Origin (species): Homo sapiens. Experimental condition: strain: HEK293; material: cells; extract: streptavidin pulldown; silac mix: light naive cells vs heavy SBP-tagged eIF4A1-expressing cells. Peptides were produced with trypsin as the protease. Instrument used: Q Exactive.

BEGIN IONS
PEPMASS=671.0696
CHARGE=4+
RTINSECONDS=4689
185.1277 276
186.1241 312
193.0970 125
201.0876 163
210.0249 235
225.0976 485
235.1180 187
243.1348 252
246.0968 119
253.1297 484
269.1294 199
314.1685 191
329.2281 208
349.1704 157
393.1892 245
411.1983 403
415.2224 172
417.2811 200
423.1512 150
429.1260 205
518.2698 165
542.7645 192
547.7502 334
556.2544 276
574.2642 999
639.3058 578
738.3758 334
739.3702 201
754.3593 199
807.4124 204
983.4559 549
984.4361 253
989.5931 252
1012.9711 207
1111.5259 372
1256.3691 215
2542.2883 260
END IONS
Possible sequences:
#1 HSSVYPTQEELEAVQNMVSHTER[+10.0083], 0.90
Modified residues: a heavy SILAC label on R23 | Formula: C106[13C]6H175N29[15N]4O41S | Calculated mass: 2680.2427 Da | Precursor mass error: +2.5 ppm | Share of listed intensity explained: 58% | Cleavages seen: 10 of 22 | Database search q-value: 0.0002 | Protein: Interleukin enhancer-binding factor 3 (ILF3, Q12906) | Residues: 18-40 | Protein's organism: Homo sapiens | Order not fixed by the main ion series: H1-S2, S3-V4, P6-V14, N16-M17, S19-H20
Labelled peaks: y1 185.1277, y2 314.1685, y3 415.2224, y5 639.3058, y6 738.3758, y8 983.4559, y9 1111.5259, y9²⁺ 556.2544, b2 225.0976, b4 411.1983, b5 574.2642, y9-NH3²⁺ 547.7502, b4-H2O 393.1892, b7-H2O 754.3593, b18-H2O²⁺ 1012.9711, int EA 201.0876, int EL 243.1348